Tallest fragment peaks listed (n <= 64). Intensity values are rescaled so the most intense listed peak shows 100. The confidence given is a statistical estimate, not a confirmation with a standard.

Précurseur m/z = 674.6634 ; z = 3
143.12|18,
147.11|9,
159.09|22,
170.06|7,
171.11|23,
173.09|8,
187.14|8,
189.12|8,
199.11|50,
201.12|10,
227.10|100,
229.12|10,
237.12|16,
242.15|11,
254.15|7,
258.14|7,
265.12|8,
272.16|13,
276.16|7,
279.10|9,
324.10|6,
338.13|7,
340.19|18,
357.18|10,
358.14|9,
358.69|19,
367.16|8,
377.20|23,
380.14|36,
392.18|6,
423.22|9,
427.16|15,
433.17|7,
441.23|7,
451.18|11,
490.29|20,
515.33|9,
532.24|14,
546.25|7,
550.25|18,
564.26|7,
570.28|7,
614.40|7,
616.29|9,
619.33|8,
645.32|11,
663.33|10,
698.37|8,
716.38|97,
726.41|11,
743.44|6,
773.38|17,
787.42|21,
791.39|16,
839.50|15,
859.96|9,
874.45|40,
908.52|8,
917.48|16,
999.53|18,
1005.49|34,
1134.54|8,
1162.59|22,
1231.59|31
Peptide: VATYDLQPEMSAPELTEK - very strong
Molecular formula: C88H140N20O32S
Calculated mass: 2020.9663 Da
Bonds covered: 15 of 17
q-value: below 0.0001
Protein: 2,3-bisphosphoglycerate-independent phosphoglycerate mutase (gpmI, B6EHF5)
Taxon: Aliivibrio salmonicida
Precursor neutral mass: 2020.968 Da
Residues the ladder does not order: V1-A2, Y4-D5
Interpreted peaks:
mz,ion
147.11,y1
276.16,y2
377.20,y3
490.29,y4
619.33,y5
716.38,y6
358.69,y6^2
787.42,y7
874.45,y8
1005.49,y9
1134.54,y10
1231.59,y11
616.29,y11^2
171.11,b2
272.16,b3
550.25,b5
663.33,b6
791.39,b7
258.14,y2-H2O
698.37,y6-H2O
254.15,b3-H2O
532.24,b5-H2O
645.32,b6-H2O
773.38,b7-H2O
143.12,a2
173.09,int(AT)
199.11,int(PE-CO)
201.12,int(DL-CO)
227.10,int(PE)
229.12,int(DL)
237.12,int(TY-CO)
242.15,int(LQ)
265.12,int(TY)
279.10,int(YD)
340.19,int(PEL)
357.18,int(DLQ)
358.14,int(PEM)
380.14,int(TYD)
392.18,int(YDL)
441.23,int(PELT)
451.18,int(ATYD)
570.28,int(PELTE)

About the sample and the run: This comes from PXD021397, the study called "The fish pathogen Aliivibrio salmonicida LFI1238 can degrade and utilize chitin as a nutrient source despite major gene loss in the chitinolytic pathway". Derived from Aliivibrio salmonicida LFI1238. Experimental condition: strain: LFI1238; medium: minimal medium with 1% beta-chitin as sole carbon source; time: mid-exponential phase. The enzyme used for digestion was trypsin. Spectra were recorded on Q Exactive using HCD fragmentation.